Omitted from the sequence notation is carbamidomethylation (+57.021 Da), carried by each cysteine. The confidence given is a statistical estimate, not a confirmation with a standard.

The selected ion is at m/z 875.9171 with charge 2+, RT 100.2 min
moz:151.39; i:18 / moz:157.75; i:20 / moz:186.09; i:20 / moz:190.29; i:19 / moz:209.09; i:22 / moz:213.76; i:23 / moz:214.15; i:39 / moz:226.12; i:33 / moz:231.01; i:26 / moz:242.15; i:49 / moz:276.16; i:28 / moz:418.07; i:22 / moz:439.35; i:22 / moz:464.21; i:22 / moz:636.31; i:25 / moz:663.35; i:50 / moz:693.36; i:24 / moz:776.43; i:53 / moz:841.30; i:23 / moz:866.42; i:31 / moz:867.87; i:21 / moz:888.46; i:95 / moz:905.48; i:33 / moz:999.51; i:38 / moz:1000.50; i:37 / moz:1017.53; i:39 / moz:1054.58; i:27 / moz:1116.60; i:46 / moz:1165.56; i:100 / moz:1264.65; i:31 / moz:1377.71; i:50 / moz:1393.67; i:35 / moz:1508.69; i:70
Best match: NKDEVMEELPEYVR
Match confidence: strong, 90%
Modifications: none; Explained intensity: 31%; Cleavages seen: 6 of 13; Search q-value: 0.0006; Protein match: Lon protease (lon, O66605); Protein's organism: Aquifex aeolicus; Measured neutral mass: 1749.820 Da; Order not shown by the fragments: N1-K2, E4-V5, M6-E7, P10-R14
Labelled peaks: 226.12 -> b2-NH3; 663.35 -> y5; 776.43 -> y6; 905.48 -> y7; 1165.56 -> y9; 1393.67 -> y11; 1508.69 -> y12

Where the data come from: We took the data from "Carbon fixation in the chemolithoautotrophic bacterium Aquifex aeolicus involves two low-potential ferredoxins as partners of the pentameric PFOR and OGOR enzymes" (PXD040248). Derived from Aquifex aeolicus. Shotgun proteomic profiling of the chemolithoautotrophic hyperthermophile Aquifex aeolicus grown on hydrogen, thiosulfate and CO2, to check which carbon fixation enzymes (reverse TCA cycle, putative Wood-Ljungdahl-like pathway) are produced. These two runs are duplicate total-protein extracts prepared with the S-Trap method; there is no experimental contrast. Sample details: strain: VF5; material: cells; medium: SME mineral medium with thiosulfate under H2/CO2; time: late exponential phase; extract: total protein extract (5% SDS), S-Trap digestion. Protein digestion was performed with trypsin. Acquisition: HCD on Q Exactive.